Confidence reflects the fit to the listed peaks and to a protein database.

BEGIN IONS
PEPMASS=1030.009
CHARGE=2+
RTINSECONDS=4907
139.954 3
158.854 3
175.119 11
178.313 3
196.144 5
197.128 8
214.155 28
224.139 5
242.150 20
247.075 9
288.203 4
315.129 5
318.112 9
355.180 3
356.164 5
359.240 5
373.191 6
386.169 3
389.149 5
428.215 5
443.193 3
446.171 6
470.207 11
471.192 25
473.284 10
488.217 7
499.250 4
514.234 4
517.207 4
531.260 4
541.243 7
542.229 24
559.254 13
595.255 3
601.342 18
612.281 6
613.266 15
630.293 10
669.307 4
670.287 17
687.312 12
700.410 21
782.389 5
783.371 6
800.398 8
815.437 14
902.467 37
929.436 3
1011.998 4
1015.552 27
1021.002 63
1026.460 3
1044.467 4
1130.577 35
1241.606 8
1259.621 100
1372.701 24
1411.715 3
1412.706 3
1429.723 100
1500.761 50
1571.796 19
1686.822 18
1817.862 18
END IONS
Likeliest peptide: QIMDAAGIEDLSDVQNALR (secure, 99%)
Modifications: none
Elemental formula: C85H143N25O32S
Share of listed intensity explained: 94%
Bonds covered: 17 of 18
Peaks accounted for:
- y1, 175.119
- y2, 288.203
- y3, 359.240
- y4, 473.284
- y5, 601.342
- y6, 700.410
- y7, 815.437
- y8, 902.467
- y9, 1015.552
- y10, 1130.577
- y11, 1259.621
- y12, 1372.701
- y13, 1429.723
- y14, 1500.761
- y15, 1571.796
- y16, 1686.822
- y17, 1817.862
- b2, 242.150
- b3, 373.191
- b4, 488.217
- b5, 559.254
- b6, 630.293
- b7, 687.312
- b8, 800.398
- b9, 929.436
- b10, 1044.467
- y11-H2O, 1241.606
- y13-H2O, 1411.715
- y13-NH3, 1412.706
- b2-H2O, 224.139
- b3-H2O, 355.180
- b3-NH3, 356.164
- b4-H2O, 470.207
- b4-NH3, 471.192
- b5-H2O, 541.243
- b5-NH3, 542.229
- b6-H2O, 612.281
- b6-NH3, 613.266
- b7-H2O, 669.307
- b7-NH3, 670.287
- b8-H2O, 782.389
- b8-NH3, 783.371
- b10-H2O, 1026.460
- a2, 214.155
- a5, 531.260
- p-H2O²⁺, 1021.002
- internal-MD, 247.075
- internal-DAAG, 315.129
- internal-MDA, 318.112
- internal-MDAA, 389.149

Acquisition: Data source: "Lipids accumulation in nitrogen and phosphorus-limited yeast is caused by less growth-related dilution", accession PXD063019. Species listed for the study: Yarrowia lipolytica and Rhodotorula toruloides. Conditions of this sample: strain: IFO0880; material: cells; method: label-free data-dependent acquisition, Orbitrap Fusion Lumos. The digesting enzyme was trypsin. The data were collected using HCD fragmentation.